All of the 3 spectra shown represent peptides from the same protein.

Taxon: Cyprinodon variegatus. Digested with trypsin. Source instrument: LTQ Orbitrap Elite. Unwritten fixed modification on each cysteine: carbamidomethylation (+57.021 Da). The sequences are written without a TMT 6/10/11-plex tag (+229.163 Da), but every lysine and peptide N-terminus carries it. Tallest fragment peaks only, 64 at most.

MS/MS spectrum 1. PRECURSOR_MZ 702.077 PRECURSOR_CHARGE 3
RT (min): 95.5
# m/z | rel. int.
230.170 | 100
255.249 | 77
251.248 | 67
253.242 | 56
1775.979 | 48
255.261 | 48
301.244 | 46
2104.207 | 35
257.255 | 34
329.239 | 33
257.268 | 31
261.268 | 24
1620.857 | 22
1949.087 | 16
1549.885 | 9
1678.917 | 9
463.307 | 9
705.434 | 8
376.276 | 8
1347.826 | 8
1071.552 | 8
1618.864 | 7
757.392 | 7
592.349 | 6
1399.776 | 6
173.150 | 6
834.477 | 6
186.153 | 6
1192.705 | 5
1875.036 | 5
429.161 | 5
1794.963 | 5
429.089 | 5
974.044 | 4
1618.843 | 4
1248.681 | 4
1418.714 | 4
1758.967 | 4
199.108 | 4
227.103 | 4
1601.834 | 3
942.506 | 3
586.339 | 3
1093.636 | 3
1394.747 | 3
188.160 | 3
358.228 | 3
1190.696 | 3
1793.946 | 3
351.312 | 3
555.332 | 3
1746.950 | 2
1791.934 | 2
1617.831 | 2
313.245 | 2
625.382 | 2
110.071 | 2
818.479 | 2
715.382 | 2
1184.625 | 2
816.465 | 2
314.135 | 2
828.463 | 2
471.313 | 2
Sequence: VPESDVGKEIESK, 99%
Peak labels:
y1: 376.276
y2: 463.307
y3: 592.349
y4: 705.434
y5: 834.477
y8: 1347.826
y10: 1549.885
y11: 1678.917
y12: 1775.979
b1: 329.239
b3: 555.332
b5: 757.392
b9: 1399.776
y5-H2O: 816.465
y12-NH3: 1758.967
a1: 301.244
precursor: 2104.207
int. PES: 314.135
int. PESD: 429.161
tag ion: 230.170

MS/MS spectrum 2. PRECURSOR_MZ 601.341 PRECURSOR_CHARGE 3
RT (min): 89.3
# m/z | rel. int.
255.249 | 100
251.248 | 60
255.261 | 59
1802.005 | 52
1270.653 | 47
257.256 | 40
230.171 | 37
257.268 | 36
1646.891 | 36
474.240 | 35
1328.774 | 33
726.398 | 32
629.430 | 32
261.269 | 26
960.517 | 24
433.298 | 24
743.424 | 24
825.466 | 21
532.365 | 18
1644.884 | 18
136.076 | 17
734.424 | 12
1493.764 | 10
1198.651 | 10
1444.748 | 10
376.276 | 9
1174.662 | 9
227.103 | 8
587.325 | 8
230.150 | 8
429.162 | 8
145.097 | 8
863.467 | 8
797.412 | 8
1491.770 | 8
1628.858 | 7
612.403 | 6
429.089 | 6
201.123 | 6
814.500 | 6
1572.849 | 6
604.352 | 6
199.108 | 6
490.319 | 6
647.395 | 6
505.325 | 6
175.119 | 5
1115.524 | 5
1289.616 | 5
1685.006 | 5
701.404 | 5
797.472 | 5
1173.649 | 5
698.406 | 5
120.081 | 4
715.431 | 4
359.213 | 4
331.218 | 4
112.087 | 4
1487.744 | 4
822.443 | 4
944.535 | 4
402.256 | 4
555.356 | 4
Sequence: EDLRVPESDVGK, 99%
Peak labels:
y1: 376.276
y2: 433.298
y3: 532.365
y4: 647.395
y5: 734.424
y6: 863.467
y7: 960.517
y10: 1328.774
b1: 359.213
b2: 474.240
b3: 587.325
b4: 743.424
b9: 1270.653
b4-NH3: 726.398
b5-NH3: 825.466
a1: 331.218
a4: 715.431
precursor: 1802.005
int. PESD: 429.162
R-NH3 immonium: 112.087
tag ion: 230.171

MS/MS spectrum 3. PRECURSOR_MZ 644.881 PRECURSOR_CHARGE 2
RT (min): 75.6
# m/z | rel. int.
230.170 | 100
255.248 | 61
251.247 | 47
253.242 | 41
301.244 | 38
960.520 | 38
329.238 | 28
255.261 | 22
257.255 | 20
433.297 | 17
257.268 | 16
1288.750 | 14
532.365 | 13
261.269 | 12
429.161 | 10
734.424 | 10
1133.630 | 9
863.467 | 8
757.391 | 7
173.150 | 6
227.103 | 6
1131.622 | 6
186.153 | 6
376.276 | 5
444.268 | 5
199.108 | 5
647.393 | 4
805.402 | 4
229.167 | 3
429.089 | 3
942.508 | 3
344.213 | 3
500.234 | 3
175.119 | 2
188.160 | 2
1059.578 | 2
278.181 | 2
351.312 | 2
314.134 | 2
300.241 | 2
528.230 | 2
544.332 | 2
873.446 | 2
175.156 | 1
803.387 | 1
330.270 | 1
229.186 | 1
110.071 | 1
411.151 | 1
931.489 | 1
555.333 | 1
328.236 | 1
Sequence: VPESDVGK, 99%
Peak labels:
y1: 376.276
y2: 433.297
y3: 532.365
y4: 647.393
y5: 734.424
y6: 863.467
y7: 960.520
b1: 329.238
b3: 555.333
b5: 757.391
y7-H2O: 942.508
a1: 301.244
precursor: 1288.750
int. PES: 314.134
int. PESD: 429.161
int. PESDV: 528.230
tag ion: 230.170

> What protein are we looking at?
Eukaryotic translation initiation factor 5A (A0A3Q2D3X4).

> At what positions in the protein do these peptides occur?
EDLRVPESDVGK (111-122), VPESDVGK (115-122), VPESDVGKEIESK (115-127).

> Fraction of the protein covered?
A total of 17 of 156 residues (11%).